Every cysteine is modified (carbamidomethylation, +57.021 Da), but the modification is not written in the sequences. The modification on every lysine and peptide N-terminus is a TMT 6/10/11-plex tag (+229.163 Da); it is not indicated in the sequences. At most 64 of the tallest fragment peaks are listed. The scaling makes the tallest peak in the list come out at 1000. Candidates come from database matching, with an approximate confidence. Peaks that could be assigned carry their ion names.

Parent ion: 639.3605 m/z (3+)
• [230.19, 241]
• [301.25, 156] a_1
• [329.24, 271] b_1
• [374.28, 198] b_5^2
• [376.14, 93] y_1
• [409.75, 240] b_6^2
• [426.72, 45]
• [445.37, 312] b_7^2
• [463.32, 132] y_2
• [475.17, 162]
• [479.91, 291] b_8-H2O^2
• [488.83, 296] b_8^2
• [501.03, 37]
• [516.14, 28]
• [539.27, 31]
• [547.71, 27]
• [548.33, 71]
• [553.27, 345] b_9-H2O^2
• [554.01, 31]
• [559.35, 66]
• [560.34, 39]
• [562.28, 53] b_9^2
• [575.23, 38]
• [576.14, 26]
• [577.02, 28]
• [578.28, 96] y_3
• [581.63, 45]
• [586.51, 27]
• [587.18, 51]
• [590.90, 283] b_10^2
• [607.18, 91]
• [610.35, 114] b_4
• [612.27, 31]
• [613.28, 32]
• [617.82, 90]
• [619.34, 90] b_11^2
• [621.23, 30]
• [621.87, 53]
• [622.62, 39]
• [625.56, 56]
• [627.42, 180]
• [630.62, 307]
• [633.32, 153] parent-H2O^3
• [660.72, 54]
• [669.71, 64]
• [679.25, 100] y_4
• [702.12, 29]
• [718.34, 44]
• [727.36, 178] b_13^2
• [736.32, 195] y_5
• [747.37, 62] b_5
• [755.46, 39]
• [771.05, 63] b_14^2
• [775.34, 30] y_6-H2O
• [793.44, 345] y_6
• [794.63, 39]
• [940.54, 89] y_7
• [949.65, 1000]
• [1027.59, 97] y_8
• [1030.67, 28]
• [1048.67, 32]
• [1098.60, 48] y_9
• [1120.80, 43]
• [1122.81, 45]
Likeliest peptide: VAPLHAASFGGTDSK
Confidence: high, 99%
Lower-ranked matches: nothing close
PTMs: only the fixed ones; Precursor mass error: +1.4 ppm; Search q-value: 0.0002; Protein's organism: Paratrimastix pyriformis; Neutral mass: 1915.060 Da

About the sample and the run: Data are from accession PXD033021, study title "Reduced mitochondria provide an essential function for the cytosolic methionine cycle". The sample was sourced from Paratrimastix pyriformis. Sample details: material: cells; tmt channels: differential centrifugation subcellular fractions (LOPIT). Digestion: trypsin. The peptide ions were fragmented by CID; the mass spectrometer was Orbitrap Fusion. Fragment masses are of low resolution, good to about 0.5 m/z.